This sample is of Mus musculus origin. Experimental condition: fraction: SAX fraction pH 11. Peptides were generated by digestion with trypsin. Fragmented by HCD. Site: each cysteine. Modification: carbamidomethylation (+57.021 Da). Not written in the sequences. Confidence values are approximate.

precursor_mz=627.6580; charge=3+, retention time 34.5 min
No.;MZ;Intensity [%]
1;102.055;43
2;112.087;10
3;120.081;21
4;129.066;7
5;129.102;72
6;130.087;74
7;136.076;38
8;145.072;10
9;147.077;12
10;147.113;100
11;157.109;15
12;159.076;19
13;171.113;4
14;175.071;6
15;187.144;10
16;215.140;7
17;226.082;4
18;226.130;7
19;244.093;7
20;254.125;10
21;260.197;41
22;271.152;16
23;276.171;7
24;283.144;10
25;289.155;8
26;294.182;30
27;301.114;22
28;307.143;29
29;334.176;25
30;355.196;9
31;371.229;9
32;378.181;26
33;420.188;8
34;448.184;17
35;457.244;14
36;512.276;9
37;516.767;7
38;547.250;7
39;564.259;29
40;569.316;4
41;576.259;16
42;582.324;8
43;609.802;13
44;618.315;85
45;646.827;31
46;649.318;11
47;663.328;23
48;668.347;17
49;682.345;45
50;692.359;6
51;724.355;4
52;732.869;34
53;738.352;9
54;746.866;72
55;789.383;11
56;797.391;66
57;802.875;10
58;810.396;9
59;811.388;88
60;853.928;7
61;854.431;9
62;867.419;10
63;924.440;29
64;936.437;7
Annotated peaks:
* 102.06 = E immonium
* 112.09 = R-17 immonium
* 129.07 = int GA
* 129.10 = y1-18
* 130.09 = y1-17
* 147.11 = y1
* 171.11 = int LG
* 244.09 = int DGA
* 254.13 = b2-17
* 260.20 = y2
* 271.15 = b2
* 355.20 = b6^2
* 371.23 = y3-18
* 512.28 = b10^2
* 609.80 = b12-17^2
* 618.32 = b12^2
* 646.83 = b13^2
* 682.35 = b14^2
* 692.36 = b6-17
* 738.35 = b15-17^2
* 746.87 = b15^2
* 797.39 = y16-17^2
* 802.88 = b16-17^2
* 811.39 = b16^2
* 853.93 = y17-18^2
* 854.43 = y17-18^2+i
Candidates, best first:
1) RNPANRLGSGPDGAEEIK | 99%
Modified residues: none
Molecular formula: C77H129N27O28
Bonds covered: 9 of 17
Species: Mus musculus